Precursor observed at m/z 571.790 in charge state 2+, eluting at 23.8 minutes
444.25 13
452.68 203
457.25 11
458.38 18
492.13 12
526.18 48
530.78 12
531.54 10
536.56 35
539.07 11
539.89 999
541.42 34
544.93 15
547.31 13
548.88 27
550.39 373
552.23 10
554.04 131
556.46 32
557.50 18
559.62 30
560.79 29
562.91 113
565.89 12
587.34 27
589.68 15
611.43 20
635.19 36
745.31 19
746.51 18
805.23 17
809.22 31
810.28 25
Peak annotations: 556.46 y4 | 587.34 b3 +(+229.16)-VEE | 562.91 precursor-H2O^2+
Assignment: (+229.16)-VEEAM(+15.99)YR (strong)
Modified residues: a TMT 6/10/11-plex tag on the N-terminus and oxidation on M5; Molecular formula: C46[13C]4H80N11[15N]O16S; Share of listed intensity explained: 7%; Bond coverage: 1 of 6; Protein: Queuine tRNA-ribosyltransferase catalytic subunit 1 (QTRT1, Q9BXR0); Organism: Homo sapiens

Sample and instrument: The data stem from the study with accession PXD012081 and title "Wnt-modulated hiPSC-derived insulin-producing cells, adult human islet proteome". Origin (species): Homo sapiens. Sample details: run type: fraction series; material: hiPSC-derived pancreatic endocrine cells and adult pancreatic islets (mixed in TMT pool); extract: basic pH reversed-phase peptide fraction. Proteolysis: trypsin. The instrument was Orbitrap Fusion, and the fragmentation method was CID. The fragment scans are low resolution (about ±0.5 m/z).